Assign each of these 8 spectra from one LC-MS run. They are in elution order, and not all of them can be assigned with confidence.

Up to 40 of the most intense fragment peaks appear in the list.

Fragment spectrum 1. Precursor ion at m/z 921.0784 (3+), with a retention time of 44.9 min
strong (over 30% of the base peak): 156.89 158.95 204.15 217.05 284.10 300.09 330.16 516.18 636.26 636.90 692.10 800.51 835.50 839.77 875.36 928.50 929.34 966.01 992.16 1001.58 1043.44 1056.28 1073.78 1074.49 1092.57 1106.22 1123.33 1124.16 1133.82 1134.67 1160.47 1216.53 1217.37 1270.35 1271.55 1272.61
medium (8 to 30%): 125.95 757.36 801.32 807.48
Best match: SELWVYKGQGPDEPMDGASGENEHK selected as M+1 [0.85]; else other [0.15]
Identified fragments: [(158.95, "imm(W)"), (217.05, "b2"), (284.10, "y2"), (330.16, "b3"), (516.18, "b4"), (636.26, "y12++"), (800.51, "y7"), (835.50, "y16++"), (928.50, "y9"), (929.34, "y9 M+1"), (992.16, "y19++"), (1043.44, "y10"), (1073.78, "y20++"), (1074.49, "b9-NH3"), (1123.33, "y21++"), (1216.53, "y22++"), (1271.55, "y12")]

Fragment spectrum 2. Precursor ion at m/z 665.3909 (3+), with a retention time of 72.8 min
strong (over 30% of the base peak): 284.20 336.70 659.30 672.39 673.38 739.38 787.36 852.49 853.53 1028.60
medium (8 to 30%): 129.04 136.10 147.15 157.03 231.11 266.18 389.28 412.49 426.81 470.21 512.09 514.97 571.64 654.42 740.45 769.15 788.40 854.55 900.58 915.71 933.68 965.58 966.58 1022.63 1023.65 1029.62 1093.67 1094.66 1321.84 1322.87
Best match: EAIRVLGLLGALDPYKHK selected as M+1 [0.99]
Identified fragments: [(129.04, "y1-H2O"), (136.10, "imm(Y)"), (147.15, "y1"), (266.18, "y2-H2O"), (284.20, "y2"), (336.70, "y5++"), (426.81, "b8++"), (470.21, "b4"), (512.09, "b10++"), (514.97, "y9++"), (571.64, "y10++"), (654.42, "a6 or y5-H2O"), (659.30, "precursor-H2O+++"), (672.39, "y5"), (673.38, "y5 M+1"), (739.38, "b7"), (740.45, "b7 M+1"), (787.36, "y6"), (788.40, "y6 M+1"), (852.49, "b8"), (853.53, "b8 M+1"), (900.58, "y7"), (965.58, "b9"), (966.58, "b9 M+1"), (1022.63, "b10"), (1023.65, "b10 M+1"), (1028.60, "y9"), (1029.62, "y9 M+1"), (1093.67, "b11"), (1321.84, "b13")]

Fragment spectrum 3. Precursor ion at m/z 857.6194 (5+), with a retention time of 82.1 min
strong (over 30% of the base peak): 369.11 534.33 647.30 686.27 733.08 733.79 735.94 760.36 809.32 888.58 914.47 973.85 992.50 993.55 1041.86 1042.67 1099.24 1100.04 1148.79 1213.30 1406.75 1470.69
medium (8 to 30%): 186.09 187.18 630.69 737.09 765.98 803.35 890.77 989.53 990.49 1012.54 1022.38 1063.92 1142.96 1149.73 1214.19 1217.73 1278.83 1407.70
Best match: KNHEEEMRDLQNVSTGDVNVEMNAAPGVDLTQLLNNMR selected as M+2 [0.80]; else other [0.20]
Identified fragments: [(534.33, "y4"), (647.30, "y5"), (733.08, "b19+++"), (735.94, "y13++"), (760.36, "y6"), (765.98, "b20+++"), (809.32, "b21+++"), (888.58, "y7"), (890.77, "b23+++"), (914.47, "b24+++"), (989.53, "y8"), (992.50, "b17++"), (1041.86, "b18++"), (1099.24, "b19++"), (1148.79, "b20++"), (1213.30, "b21++"), (1217.73, "y10"), (1278.83, "b22++"), (1406.75, "b25++"), (1470.69, "y13")]

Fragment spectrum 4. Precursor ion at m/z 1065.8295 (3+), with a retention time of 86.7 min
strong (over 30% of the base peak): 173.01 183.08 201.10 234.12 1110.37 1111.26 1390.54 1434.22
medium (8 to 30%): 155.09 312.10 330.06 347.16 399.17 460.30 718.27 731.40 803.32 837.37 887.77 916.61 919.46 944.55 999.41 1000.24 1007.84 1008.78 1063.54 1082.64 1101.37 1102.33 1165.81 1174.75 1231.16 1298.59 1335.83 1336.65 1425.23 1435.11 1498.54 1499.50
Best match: ESESCD(-18.01)CLQGFQLTHSLGGGTGSGMGTLLISK [0.10]; else ES(-18.01)ESCDCLQGFQLTHSLGGGTGSGMGTLLISK [0.10]; else E(-18.01)SESCDCLQGFQLTHSLGGGTGSGMGTLLISK [0.05]; else ESE(-18.01)SCDCLQGFQLTHSLGGGTGSGMGTLLISK [0.05]; else other [0.70]
Same sequence; the site is what is uncertain.
Identified fragments, assuming the first: [(234.12, "y2"), (347.16, "y3"), (460.30, "y4"), (731.40, "y7"), (837.37, "y18++"), (887.77, "y19++ or y27+++"), (919.46, "y9"), (1063.54, "y11"), (1110.37, "y23++"), (1335.83, "y15"), (1336.65, "y15 M+1"), (1425.23, "b29++")]

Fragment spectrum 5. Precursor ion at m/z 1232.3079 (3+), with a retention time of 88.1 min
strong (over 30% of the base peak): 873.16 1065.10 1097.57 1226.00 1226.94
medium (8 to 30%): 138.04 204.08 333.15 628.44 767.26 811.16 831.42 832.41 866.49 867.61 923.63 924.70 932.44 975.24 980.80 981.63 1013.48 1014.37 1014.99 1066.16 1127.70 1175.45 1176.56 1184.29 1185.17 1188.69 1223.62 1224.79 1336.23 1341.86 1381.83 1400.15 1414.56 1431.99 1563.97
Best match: ERPISLGIFPLPAGDGLLTPDTQKGGETPGSEQWK selected as M+3 [0.90]
Identified fragments: [(333.15, "y2"), (811.16, "b16++"), (831.42, "y7"), (832.41, "y7 M+1"), (866.49, "b8"), (867.61, "b17++"), (873.16, "y16++"), (923.63, "y17++"), (932.44, "y8"), (980.80, "y28+++"), (1013.48, "b9"), (1065.10, "y20++"), (1175.45, "y11"), (1188.69, "y34+++"), (1223.62, "b11"), (1224.79, "b11 M+1"), (1414.56, "y13-NH3"), (1563.97, "b15")]

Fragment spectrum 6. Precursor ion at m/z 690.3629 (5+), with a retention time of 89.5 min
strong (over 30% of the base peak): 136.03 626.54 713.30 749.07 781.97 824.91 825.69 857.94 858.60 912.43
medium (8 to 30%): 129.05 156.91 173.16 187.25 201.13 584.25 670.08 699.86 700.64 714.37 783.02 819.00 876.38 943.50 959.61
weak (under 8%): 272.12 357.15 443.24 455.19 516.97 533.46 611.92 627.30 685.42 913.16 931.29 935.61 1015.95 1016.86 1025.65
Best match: RSPNEEYVEVGRLGPSDYFGEIALLLNRPR selected as M+1 [0.98]
Identified fragments: [(129.05, "a1"), (136.03, "imm(Y)"), (272.12, "y2"), (357.15, "b6++"), (455.19, "b4"), (533.46, "y9++"), (584.25, "b5"), (626.54, "y11++"), (685.42, "a6"), (699.86, "y12++ or b12-H2O++"), (713.30, "b6"), (714.37, "b6 M+1"), (749.07, "y20+++"), (781.97, "y21+++"), (819.00, "y22-H2O+++"), (824.91, "y22+++"), (857.94, "y23+++"), (876.38, "b7"), (912.43, "y24+++"), (931.29, "y16++"), (935.61, "y8-NH3"), (943.50, "b17++"), (959.61, "y17++")]

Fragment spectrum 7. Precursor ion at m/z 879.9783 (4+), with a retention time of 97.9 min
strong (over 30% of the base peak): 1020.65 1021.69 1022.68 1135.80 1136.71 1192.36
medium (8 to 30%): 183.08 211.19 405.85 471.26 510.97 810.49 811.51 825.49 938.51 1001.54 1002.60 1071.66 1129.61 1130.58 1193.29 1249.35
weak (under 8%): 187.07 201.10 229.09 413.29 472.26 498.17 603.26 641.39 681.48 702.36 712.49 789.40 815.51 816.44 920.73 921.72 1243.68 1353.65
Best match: NERLQALLGDNEKMNLSDVELIPLPLEPQVK selected as M+1 [0.90]; else NERLQALLGDNEKMN(+0.98)LSDVELIPLPLEPQVK [0.05]
Deamidation and a 13C precursor both add about 1 Da.
Identified fragments, assuming the first: [(201.10, "b3++"), (229.09, "y2-NH3"), (405.85, "y7++"), (413.29, "b7++"), (471.26, "y4"), (472.26, "y4 M+1"), (498.17, "b9++"), (510.97, "y9++"), (641.39, "b5"), (681.48, "b18+++"), (712.49, "b6"), (810.49, "y7"), (811.51, "y7 M+1"), (825.49, "b7"), (920.73, "b16++"), (938.51, "b8"), (1002.60, "y9-H2O"), (1020.65, "y9"), (1021.69, "b18++"), (1135.80, "b20++"), (1192.36, "b21++"), (1353.65, "b12")]

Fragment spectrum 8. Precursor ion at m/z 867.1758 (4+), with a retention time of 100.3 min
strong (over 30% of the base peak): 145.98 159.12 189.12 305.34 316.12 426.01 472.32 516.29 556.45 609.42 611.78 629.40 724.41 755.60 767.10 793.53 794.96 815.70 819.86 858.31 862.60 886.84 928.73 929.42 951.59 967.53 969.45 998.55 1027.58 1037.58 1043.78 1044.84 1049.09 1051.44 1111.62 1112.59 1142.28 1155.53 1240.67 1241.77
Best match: TSM(+15.99)GGTQQQFVEGVRMEEIVEGCTGALHILAR selected as M+2 [0.65]; else TSMGGTQQQFVEGVRM(+15.99)EEIVEGCTGALHILAR selected as M+2 [0.25]
Same sequence; the site is what is uncertain.
Identified fragments, assuming the first: [(189.12, "b2"), (305.34, "y5++"), (426.01, "y8++"), (472.32, "y4"), (556.45, "y11++"), (609.42, "y5"), (793.53, "y7"), (794.96, "y22+++"), (886.84, "y24+++"), (929.42, "y25+++"), (951.59, "y9"), (1043.78, "y29+++"), (1049.09, "y19++"), (1111.62, "y11"), (1142.28, "y21++"), (1240.67, "y12"), (1241.77, "y12 M+1")]

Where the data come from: The sample under study is from Mus musculus. The study seeks binding partners of the synaptic protein CTNND2 (delta-catenin) in developing synapses. Synaptic membrane fractions from postnatal day 15 mouse brains were immunoprecipitated with an anti-CTNND2 antibody or control rabbit IgG, and the bound proteins were identified by LC-MS/MS. Experimental condition: strain: Swiss; material: brain synaptic membrane fraction; time: postnatal day 15. The peptides result from digestion with trypsin. MS/MS on Orbitrap Fusion, fragmentation by HCD. Fragment tolerance: 0.5 m/z.